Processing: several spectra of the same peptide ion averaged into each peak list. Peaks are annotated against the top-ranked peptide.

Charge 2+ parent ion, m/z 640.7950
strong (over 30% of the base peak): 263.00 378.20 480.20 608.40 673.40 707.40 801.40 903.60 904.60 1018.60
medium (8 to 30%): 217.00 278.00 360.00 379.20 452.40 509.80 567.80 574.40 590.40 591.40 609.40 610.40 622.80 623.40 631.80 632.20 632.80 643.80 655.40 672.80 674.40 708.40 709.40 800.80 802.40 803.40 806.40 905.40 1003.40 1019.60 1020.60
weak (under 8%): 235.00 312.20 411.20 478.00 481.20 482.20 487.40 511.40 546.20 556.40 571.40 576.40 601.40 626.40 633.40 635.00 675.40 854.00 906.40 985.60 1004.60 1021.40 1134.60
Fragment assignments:
| m/z | ion |
|---|---|
| 278.00 | y2 |
| 480.20 | y4 |
| 608.40 | y5 |
| 707.40 | y6 |
| 806.40 | y7 |
| 903.60 | y8 |
| 452.40 | y8 2+ |
| 1018.60 | y9 |
| 509.80 | y9 2+ |
| 263.00 | b2 |
| 378.20 | b3 |
| 574.40 | b5 |
| 673.40 | b6 |
| 801.40 | b7 |
| 1003.40 | b9 |
| 1134.60 | b10 |
| 590.40 | y5-H2O |
| 591.40 | y5-NH3 |
| 360.00 | b3-H2O |
| 556.40 | b5-H2O |
| 655.40 | b6-H2O |
| 985.60 | b9-H2O |
| 235.00 | a2 |
| 631.80 | precursor-H2O 2+ |
| 379.20 | b3 isotope |
| 481.20 | y4 isotope |
| 609.40 | y5 isotope |
| 674.40 | b6 isotope |
| 708.40 | y6 isotope |
| 802.40 | b7 isotope |
| 904.60 | y8 isotope |
| 1004.60 | b9 isotope |
| 1019.60 | y9 isotope |
Interpretation: FDDPVVQSDMK
Confidence in the match: very high, 99%
Matched intensity: 75%
Stretches of unproven order: F1-D2, S8-D9

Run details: Source species: Danio rerio. Fragmentation used: CID. Fragments were measured at unit resolution, so match them within 0.5 m/z.